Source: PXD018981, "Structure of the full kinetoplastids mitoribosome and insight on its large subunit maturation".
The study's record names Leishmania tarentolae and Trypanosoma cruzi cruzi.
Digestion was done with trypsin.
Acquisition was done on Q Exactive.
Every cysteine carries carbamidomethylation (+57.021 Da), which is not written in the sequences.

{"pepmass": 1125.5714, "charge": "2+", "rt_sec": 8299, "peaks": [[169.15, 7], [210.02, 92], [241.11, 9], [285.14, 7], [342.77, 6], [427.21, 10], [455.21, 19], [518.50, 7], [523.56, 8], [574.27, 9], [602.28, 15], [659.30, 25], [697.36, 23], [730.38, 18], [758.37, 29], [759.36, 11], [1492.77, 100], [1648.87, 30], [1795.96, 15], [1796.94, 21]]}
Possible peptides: {"SVMHFGVPIQQTIDEFVFR": "good"}
Modified residues: none
Calculated mass: 2249.1303 Da
Intensity explained: 59%
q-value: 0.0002
Precursor neutral mass: 2249.128 Da
Order taken from the database: S1-H4, P8-D14, E15-R19
Assigned peaks:
y(5) 697.36
y(12) 1492.77
y(14) 1648.87
y(15) 1795.96
b(4) 455.21
b(5) 602.28
b(6) 659.30
b(7) 758.37
a(4) 427.21
internal HF 285.14